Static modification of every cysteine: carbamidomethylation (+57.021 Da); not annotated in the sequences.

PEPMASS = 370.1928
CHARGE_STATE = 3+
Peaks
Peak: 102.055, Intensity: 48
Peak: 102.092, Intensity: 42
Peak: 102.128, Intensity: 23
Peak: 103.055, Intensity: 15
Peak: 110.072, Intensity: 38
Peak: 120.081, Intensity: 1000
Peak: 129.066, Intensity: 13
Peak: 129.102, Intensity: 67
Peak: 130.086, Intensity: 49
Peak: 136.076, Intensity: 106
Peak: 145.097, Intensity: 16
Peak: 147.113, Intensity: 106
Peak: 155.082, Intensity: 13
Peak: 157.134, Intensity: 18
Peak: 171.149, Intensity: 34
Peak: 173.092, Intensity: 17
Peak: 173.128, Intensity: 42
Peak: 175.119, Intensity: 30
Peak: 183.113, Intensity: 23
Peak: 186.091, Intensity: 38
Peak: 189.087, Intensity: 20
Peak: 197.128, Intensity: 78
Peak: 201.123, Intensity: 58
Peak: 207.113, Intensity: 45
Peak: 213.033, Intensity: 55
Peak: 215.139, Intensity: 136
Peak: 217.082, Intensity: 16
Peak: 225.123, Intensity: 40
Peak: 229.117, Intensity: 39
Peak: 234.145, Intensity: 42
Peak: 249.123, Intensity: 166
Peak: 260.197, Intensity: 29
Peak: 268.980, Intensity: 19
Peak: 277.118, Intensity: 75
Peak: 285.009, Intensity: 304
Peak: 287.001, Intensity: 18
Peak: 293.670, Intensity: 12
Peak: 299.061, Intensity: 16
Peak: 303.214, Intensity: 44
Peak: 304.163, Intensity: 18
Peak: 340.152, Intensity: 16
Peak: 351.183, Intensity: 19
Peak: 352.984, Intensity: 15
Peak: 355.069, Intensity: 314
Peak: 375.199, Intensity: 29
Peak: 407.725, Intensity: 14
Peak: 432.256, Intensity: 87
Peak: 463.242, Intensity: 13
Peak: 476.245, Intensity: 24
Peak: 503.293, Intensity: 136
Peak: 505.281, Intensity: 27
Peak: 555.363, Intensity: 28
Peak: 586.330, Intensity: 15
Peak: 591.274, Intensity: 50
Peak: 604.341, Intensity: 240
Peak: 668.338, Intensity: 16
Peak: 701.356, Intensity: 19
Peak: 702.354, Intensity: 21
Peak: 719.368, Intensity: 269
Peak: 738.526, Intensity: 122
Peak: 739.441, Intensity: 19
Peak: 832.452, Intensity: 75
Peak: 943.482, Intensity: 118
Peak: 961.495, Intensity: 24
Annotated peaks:
- 147.113: y1
- 303.214: y2
- 432.256: y3
- 503.293: y4
- 604.341: y5
- 719.368: y6
- 832.452: y7
- 961.495: y8
- 277.118: b2
- 129.102: y1-18
- 130.086: y1-17
- 586.330: y5-18
- 293.670: y5-18^2
- 701.356: y6-18
- 351.183: y6-18^2
- 407.725: y7-18^2
- 943.482: y8-18
- 249.123: a2
- 145.097: int. TA-28
- 155.082: int. TA-18
- 173.092: int. TA
- 189.087: int. DT-28
- 201.123: int. LD-28
- 217.082: int. DT
- 229.117: int. LD
- 102.055: imm E
- 120.081: imm F
Candidates:
- FELDTAERK [very high]
Modifications: none | Mass error: +0.5 ppm | Intensity explained: 59% | Protein match: Dolichyl-diphosphooligosaccharide--protein glycosyltransferase subunit 2 isoform X1 (rpn2, A0AC58GPH3) | Position in protein: 459-467 | Neutral mass: 1107.557 Da | Residues the ladder does not order: none

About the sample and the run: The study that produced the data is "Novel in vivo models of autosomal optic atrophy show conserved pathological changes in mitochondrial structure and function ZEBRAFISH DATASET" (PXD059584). The sample material stems from Danio rerio. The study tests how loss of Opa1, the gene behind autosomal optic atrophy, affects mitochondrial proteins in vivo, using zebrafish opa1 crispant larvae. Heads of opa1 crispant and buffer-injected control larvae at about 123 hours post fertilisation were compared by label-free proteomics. Sample conditions: material: larval heads. The digestion used trypsin. The experiment used Q Exactive as its mass spectrometer. These are deconvoluted peaks, so an ion of higher charge, the precursor included, can appear at its 1+ m/z.